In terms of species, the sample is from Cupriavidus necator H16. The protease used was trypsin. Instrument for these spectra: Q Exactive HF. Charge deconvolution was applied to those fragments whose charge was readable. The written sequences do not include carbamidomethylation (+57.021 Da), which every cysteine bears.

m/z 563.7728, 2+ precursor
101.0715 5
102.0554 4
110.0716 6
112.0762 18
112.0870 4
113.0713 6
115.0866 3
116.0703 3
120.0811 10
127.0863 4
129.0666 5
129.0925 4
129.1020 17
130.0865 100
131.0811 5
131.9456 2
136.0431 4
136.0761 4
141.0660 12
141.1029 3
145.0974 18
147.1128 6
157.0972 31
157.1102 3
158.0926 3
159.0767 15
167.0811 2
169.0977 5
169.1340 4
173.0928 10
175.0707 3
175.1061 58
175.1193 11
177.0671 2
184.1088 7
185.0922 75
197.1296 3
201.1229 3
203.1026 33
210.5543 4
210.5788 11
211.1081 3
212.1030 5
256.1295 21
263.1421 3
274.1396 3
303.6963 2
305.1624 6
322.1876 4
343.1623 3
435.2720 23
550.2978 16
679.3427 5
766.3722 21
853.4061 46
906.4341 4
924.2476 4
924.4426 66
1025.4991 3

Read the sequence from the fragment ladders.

Neutral precursor mass: 1125.531 Da, from m/z 563.7728 at charge 2+.

With water plus a proton (19.018) as the starting point, the y ladder from the C-terminus reads:
y1 175.1193: +156.1015 = R
y2 322.1876: +147.0683 = F
y3 435.2720: +113.0844 = L/I
y4 550.2978: +115.0258 = D
y5 679.3427: +129.0449 = E
y6 766.3722: +87.0295 = S
y7 853.4061: +87.0339 = S
y8 924.4426: +71.0365 = A
y9 1025.4991: +101.0565 = T
From the last y ion to the whole peptide (MH+): 101.04 = T

With a proton (1.007) as the starting point, the b ladder from the N-terminus reads:
b2 203.1026: +202.0953 = a gap that could be A + M, or T + T
b3 274.1396: +71.0370 = A

The peptide assignment is TTASSEDLFR, for which the calculated mass is 1125.530 Da. Telling L from I takes more than these masses.

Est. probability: 99%
Fragment matches:
| m/z | ion |
|---|---|
| 102.0554 | E immonium |
| 112.0870 | R-NH3 immonium |
| 120.0811 | F immonium |
| 131.0811 | int(AS-CO) |
| 141.0660 | int(AS-H2O) |
| 145.0974 | int(TA-CO) |
| 157.1102 | y1-H2O |
| 158.0926 | y1-NH3 |
| 159.0767 | int(AS) |
| 173.0928 | int(TA) |
| 175.0707 | int(SS) |
| 175.1061 | a2 |
| 175.1193 | y1 |
| 185.0922 | b2-H2O |
| 203.1026 | b2 |
| 256.1295 | b3-H2O |
| 274.1396 | b3 |
| 305.1624 | y2-NH3 |
| 322.1876 | y2 |
| 343.1623 | b4-H2O |
| 435.2720 | y3 |
| 550.2978 | y4 |
| 679.3427 | y5 |
| 766.3722 | y6 |
| 853.4061 | y7 |
| 906.4341 | y8-H2O |
| 924.4426 | y8 |
| 1025.4991 | y9 |